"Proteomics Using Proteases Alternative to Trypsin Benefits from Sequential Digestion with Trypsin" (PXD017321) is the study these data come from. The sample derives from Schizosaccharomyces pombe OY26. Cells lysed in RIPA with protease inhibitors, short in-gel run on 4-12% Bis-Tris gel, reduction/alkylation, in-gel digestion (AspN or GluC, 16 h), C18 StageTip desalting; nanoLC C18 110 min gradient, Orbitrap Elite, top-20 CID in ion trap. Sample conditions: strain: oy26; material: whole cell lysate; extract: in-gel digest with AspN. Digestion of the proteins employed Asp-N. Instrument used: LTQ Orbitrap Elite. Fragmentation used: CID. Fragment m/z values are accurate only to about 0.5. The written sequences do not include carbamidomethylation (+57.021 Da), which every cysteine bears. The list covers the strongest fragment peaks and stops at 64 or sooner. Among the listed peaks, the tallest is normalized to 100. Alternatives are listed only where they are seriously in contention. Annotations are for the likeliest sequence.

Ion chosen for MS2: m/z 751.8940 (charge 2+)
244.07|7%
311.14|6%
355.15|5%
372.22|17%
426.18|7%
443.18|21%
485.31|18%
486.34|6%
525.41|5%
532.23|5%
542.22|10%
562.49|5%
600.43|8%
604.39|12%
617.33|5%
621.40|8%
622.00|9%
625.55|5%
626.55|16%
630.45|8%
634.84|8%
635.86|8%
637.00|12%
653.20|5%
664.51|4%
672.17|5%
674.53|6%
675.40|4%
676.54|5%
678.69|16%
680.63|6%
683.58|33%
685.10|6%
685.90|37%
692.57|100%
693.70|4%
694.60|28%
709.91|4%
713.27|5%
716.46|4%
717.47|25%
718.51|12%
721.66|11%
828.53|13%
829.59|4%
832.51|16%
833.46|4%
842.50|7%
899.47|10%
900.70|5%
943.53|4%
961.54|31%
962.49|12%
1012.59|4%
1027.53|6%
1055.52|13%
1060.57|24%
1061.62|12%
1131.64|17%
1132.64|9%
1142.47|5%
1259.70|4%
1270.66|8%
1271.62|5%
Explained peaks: b12++ at 692.57, b12-H2O++ at 683.58, y8 at 961.54, y12++ at 694.60, y6 at 717.47, y9 at 1060.57, b4 at 443.18, y10 at 1131.64, b3 at 372.22, y7 at 832.51, b9 at 1055.52, y9 13C at 1061.62, y6 13C at 718.51, y5 at 604.39, y8 13C at 962.49, b5 at 542.22, b8 at 899.47, y10 13C at 1132.64, b11 at 1270.66, y11++ at 630.45, y11-H2O++ at 621.40, b2 at 244.07, b4-NH3 at 426.18, a9 at 1027.53, b3-NH3 at 355.15, b6-H2O at 653.20, b10 at 1142.47, b11 13C at 1271.62, y8-H2O at 943.53, y7 13C at 833.46, y11 at 1259.70
Best candidate: DQQAVEDLRSKIT
Certainty: very strong, 99%
Modifications: none | Monoisotopic mass: 1501.7736 Da | Error: -0.1 ppm | Matched intensity: 64% | Protein: Iron-sulfur cluster biogenesis chaperone, mitochondrial (ssc1, P22774) | Location: 601-613 | Taxon: Schizosaccharomyces pombe | Measured neutral mass: 1501.773 Da | Residues the ladder does not order: none